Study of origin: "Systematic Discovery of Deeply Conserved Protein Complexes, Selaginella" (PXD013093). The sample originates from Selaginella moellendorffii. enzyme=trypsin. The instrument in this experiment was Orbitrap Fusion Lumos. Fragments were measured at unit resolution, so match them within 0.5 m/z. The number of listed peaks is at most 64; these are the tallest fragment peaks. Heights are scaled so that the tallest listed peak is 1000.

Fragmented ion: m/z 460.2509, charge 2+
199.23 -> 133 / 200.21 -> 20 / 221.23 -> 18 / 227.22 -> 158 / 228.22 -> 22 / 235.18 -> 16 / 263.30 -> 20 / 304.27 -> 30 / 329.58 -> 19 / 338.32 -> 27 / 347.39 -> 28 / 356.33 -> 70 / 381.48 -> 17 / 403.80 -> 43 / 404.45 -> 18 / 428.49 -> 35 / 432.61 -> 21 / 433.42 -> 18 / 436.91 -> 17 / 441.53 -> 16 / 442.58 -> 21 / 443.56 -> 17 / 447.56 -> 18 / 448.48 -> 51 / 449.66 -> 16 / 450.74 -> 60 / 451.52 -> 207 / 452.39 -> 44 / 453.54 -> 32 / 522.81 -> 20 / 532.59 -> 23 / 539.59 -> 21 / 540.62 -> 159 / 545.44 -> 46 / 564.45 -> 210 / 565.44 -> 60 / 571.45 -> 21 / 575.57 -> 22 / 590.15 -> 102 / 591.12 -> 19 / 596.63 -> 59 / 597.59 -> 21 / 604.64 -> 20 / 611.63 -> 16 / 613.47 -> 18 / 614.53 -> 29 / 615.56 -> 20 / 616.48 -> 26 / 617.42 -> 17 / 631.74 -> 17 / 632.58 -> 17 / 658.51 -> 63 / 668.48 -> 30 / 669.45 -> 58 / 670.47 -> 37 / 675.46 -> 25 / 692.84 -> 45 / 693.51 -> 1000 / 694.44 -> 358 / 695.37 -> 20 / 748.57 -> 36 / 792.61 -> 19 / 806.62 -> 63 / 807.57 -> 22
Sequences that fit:
1) LLELM[Oxidation]ER, probability 98%
PTMs: oxidation on M5; Molecular formula: C39H70N10O13S; Calculated monoisotopic mass: 918.4845 Da; Precursor error: +3.0 ppm; Explained intensity: 55%; Bonds covered: 4 of 6; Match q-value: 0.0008; Measured neutral mass: 918.487 Da
Peak identities:
199.23 -> 133 a2 / 200.21 -> 20 unassigned / 221.23 -> 18 unassigned / 227.22 -> 158 b2 / 228.22 -> 22 unassigned / 235.18 -> 16 unassigned / 263.30 -> 20 unassigned / 304.27 -> 30 y2 / 329.58 -> 19 unassigned / 338.32 -> 27 b3-H2O / 347.39 -> 28 unassigned / 356.33 -> 70 b3 / 381.48 -> 17 unassigned / 403.80 -> 43 unassigned / 404.45 -> 18 unassigned / 428.49 -> 35 unassigned / 432.61 -> 21 unassigned / 433.42 -> 18 unassigned / 436.91 -> 17 unassigned / 441.53 -> 16 unassigned / 442.58 -> 21 unassigned / 443.56 -> 17 unassigned / 447.56 -> 18 unassigned / 448.48 -> 51 unassigned / 449.66 -> 16 unassigned / 450.74 -> 60 unassigned / 451.52 -> 207 unassigned / 452.39 -> 44 unassigned / 453.54 -> 32 unassigned / 522.81 -> 20 unassigned / 532.59 -> 23 unassigned / 539.59 -> 21 unassigned / 540.62 -> 159 unassigned / 545.44 -> 46 unassigned / 564.45 -> 210 y4 / 565.44 -> 60 y4 M+1 / 571.45 -> 21 unassigned / 575.57 -> 22 unassigned / 590.15 -> 102 unassigned / 591.12 -> 19 unassigned / 596.63 -> 59 unassigned / 597.59 -> 21 unassigned / 604.64 -> 20 unassigned / 611.63 -> 16 unassigned / 613.47 -> 18 unassigned / 614.53 -> 29 unassigned / 615.56 -> 20 unassigned / 616.48 -> 26 b5 / 617.42 -> 17 unassigned / 631.74 -> 17 unassigned / 632.58 -> 17 unassigned / 658.51 -> 63 unassigned / 668.48 -> 30 unassigned / 669.45 -> 58 unassigned / 670.47 -> 37 unassigned / 675.46 -> 25 y5-H2O / 692.84 -> 45 unassigned / 693.51 -> 1000 y5 / 694.44 -> 358 y5 M+1 / 695.37 -> 20 unassigned / 748.57 -> 36 unassigned / 792.61 -> 19 unassigned / 806.62 -> 63 y6 / 807.57 -> 22 y6 M+1